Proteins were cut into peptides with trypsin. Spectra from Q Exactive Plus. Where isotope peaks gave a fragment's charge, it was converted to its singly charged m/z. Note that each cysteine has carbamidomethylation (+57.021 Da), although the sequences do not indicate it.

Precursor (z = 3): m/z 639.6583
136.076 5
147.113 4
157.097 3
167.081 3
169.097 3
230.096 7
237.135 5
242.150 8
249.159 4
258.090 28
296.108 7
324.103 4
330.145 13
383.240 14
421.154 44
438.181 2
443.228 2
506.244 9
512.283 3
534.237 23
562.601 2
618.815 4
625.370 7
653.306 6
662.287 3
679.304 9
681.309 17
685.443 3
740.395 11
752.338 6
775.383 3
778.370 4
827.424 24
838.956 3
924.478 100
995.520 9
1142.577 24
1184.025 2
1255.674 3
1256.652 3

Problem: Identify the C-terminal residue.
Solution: Lysine, K.

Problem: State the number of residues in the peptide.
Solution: Its length is 17 residues.

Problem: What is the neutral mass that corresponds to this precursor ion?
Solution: Applying (m/z − 1.00728) × 3 yields 1915.953 Da.

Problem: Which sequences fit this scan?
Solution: AGLPCYIFAPSDIEHVK
Probability: 99%
Not ruled out: none in contention

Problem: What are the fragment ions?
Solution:
y8	924.478
internal PCY	421.154
internal PC	258.090
y7	827.424
y10	1142.577
internal LPCY	534.237
internal PCYIF	681.309
y3	383.240
y6	740.395
internal PSDIEH	679.304
y9	995.520
b3	242.150
y5	625.370
internal CY-CO	296.108
internal PC-CO	230.096
imm(Y)	136.076
internal HV	237.135
internal CY	324.103
y1	147.113
b7	775.383
y4	512.283
internal AP	169.097
b6	662.287
y11	1255.674